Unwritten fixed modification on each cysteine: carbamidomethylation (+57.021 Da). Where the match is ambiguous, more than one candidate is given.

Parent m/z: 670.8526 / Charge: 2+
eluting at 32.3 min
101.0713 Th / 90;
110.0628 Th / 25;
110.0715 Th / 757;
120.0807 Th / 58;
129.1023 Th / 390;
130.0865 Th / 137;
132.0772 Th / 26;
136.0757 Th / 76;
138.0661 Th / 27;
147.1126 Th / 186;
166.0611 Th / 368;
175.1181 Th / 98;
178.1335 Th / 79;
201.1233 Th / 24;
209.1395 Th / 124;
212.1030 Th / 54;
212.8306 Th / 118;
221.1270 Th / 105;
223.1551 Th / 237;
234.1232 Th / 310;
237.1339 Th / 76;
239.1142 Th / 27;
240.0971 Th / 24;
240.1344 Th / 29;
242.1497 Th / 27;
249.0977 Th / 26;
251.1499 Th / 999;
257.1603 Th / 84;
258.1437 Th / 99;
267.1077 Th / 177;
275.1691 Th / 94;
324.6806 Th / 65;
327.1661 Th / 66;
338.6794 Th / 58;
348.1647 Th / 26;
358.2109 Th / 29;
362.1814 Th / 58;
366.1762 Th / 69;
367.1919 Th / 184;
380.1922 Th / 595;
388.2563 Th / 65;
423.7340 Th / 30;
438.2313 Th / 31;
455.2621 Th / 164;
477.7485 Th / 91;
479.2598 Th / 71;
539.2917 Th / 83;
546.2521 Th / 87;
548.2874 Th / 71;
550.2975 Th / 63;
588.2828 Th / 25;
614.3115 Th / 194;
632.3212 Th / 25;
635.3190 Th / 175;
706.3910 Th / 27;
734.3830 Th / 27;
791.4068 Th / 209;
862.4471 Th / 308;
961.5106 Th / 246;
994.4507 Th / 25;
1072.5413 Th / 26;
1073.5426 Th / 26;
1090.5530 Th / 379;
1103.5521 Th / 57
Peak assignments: [(147.1126, "y(1)"), (275.1691, "y(2)"), (388.2563, "y(3)"), (548.2874, "y(4)"), (635.3190, "y(5)"), (734.3830, "y(6)"), (791.4068, "y(7)"), (862.4471, "y(8)"), (961.5106, "y(9)"), (1090.5530, "y(10)"), (614.3115, "y(11)^2"), (251.1499, "b(2)"), (380.1922, "b(3)"), (479.2598, "b(4)"), (550.2975, "b(5)"), (706.3910, "b(7)"), (129.1023, "y(1)-H2O"), (130.0865, "y(1)-NH3"), (257.1603, "y(2)-H2O"), (258.1437, "y(2)-NH3"), (1072.5413, "y(10)-H2O"), (362.1814, "b(3)-H2O"), (223.1551, "a(2)"), (239.1142, "int. HE-CO"), (242.1497, "int. LQ"), (249.0977, "int. HE-H2O"), (267.1077, "int. HE"), (348.1647, "int. HEV-H2O"), (366.1762, "int. HEV"), (101.0713, "imm Q"), (110.0715, "imm H"), (1073.5426, "y(10)-H2O M+1")]
Possible identities:
* LHEVAGVSCLQK - 0.99
Modifications: only the fixed ones; Calculated mass: 1339.6918 Da; Mass error: -0.9 ppm; Backbone bonds with an ion: 11 of 11; From protein: SRCR domain-containing protein (DPMN_026702, A0A9D4LTW9); Residues: 138-149

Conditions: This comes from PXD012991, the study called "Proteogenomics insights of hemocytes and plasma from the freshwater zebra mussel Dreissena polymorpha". Sample organism: Dreissena polymorpha. Proteins were proteolysed with trypsin. Tandem mass spectra were obtained on Q Exactive.